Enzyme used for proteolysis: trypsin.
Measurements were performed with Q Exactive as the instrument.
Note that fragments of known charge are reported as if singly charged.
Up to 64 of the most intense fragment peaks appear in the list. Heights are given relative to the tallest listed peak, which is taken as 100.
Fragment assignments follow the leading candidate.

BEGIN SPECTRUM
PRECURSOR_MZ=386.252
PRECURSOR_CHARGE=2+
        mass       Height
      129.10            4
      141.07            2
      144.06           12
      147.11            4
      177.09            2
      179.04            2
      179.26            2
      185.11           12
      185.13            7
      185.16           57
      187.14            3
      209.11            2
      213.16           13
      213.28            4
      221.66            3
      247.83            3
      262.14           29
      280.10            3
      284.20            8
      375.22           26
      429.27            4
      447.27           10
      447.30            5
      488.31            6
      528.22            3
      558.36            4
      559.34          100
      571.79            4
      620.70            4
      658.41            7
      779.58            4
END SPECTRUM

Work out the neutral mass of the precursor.
That works out to 770.489 Da: (m/z − 1.00728) × 2.

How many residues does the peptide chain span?
7 residues long.

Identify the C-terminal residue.
Lysine, symbol K.

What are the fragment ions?
y1-H2O (129.10), y1 (147.11), int. AL (185.13), a2 (185.16), b2 (213.16), y2 (262.14), b3 (284.20), y3 (375.22), y4 (488.31), y5 (559.34), y6 (658.41)

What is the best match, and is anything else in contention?
LVALIDK
Confidence: firm, 98%

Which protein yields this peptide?
DEK domain-containing chromatin-associated protein 3 (DEK3, Q9SUA1), residues 329 to 335; the same sequence is also encoded elsewhere (other genes: 5).

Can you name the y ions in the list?
y1, y2, y3, y4, y5 and y6.

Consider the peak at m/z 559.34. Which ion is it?
m/z 559.34 corresponds to y5, i.e. the last 5 residues (ALIDK), charge 1+.